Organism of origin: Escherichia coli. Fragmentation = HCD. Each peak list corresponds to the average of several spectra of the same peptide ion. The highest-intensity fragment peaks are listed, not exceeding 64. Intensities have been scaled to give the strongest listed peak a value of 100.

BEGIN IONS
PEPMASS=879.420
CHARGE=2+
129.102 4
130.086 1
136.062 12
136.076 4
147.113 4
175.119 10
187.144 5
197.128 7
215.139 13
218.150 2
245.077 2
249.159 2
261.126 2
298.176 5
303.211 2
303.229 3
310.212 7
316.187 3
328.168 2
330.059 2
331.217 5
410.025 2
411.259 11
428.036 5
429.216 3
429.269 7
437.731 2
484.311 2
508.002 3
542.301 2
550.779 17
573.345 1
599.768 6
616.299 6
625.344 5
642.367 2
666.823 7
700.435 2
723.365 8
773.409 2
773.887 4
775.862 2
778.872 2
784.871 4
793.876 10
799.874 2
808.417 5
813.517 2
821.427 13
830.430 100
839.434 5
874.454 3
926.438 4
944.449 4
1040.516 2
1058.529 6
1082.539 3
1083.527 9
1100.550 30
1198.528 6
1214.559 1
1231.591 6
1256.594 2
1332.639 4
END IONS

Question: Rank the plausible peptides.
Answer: LTLTMPETMS[Phospho]IERR, probability 95% / LTLTMPET[Phospho]MSIERR, probability 5%

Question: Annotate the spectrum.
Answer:
175.119: y1+
187.144: a2+
197.128: b2-H2O+
215.139: b2+
298.176: int(TLT-H2O)
310.212: b3-H2O+
316.187: int(TLT)
331.217: y2+
411.259: b4-H2O+
429.269: b4+
437.731: y7-H3PO4++
542.301: b5-H2O+
550.779: y9-H3PO4++
573.345: y4+
599.768: y9++
616.299: y10-H3PO4++
642.367: y5-H3PO4+
666.823: y11-H3PO4++
723.365: y12-H3PO4++
773.409: y6-H3PO4+
773.887: y13-H3PO4++
830.430: precursor-H3PO4++
874.454: y7-H3PO4+
1100.550: y9-H3PO4+
1198.528: y9+
1231.591: y10-H3PO4+
1332.639: y11-H3PO4+

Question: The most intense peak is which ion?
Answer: The ion precursor-H3PO4++ accounts for m/z 830.430: the whole peptide after loss of phosphoric acid.

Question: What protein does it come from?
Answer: Cysteine synthase A (cysK, P0ABK5), residues 88 to 101.